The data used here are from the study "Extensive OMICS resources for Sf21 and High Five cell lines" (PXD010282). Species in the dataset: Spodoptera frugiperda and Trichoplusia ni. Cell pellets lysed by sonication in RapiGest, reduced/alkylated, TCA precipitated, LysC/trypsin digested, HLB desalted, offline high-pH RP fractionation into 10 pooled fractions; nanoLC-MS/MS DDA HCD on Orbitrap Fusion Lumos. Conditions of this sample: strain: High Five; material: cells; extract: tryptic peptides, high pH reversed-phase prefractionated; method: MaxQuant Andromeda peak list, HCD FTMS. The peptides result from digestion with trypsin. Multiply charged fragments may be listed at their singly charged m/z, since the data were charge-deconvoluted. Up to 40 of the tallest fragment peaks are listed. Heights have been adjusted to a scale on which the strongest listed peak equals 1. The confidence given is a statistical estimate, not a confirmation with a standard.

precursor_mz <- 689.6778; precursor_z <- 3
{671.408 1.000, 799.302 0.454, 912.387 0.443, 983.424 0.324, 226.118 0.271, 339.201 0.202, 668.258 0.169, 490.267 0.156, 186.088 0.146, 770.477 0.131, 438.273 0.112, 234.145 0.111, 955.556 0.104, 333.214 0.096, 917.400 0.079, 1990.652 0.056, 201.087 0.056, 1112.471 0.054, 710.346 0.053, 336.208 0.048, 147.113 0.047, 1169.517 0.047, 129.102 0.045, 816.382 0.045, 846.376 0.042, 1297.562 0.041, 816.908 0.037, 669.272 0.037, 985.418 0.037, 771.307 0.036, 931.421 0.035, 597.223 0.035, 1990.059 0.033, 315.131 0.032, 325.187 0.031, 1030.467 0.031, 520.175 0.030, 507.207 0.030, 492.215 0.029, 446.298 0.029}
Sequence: SDGAHEAMLAEGQVPQIVSK (secure, 99%)
Modified residues: none
Formula: C87H143N25O31S
Calculated mass: 2066.0103 Da
Share of listed intensity explained: 84%
Bonds covered: 12 of 19
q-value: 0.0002
Species: Trichoplusia ni
Precursor neutral mass: 2066.012 Da
Labelled peaks:
129.10  y(1)-H2O
147.11  y(1)
186.09  internal-GQ
201.09  internal-EA
226.12  internal-PQ
234.15  y(2)
315.13  internal-EGQ
325.19  internal-QVP
333.21  y(3)
336.21  y(6) 2+
339.20  internal-PQI
438.27  internal-VPQI
446.30  y(4)
492.22  b(10) 2+
597.22  b(6)
668.26  b(7)
671.41  y(6)
770.48  y(7)
771.31  a(8)
799.30  b(8)
912.39  b(9)
955.56  y(9)
983.42  b(10)
1112.47  b(11)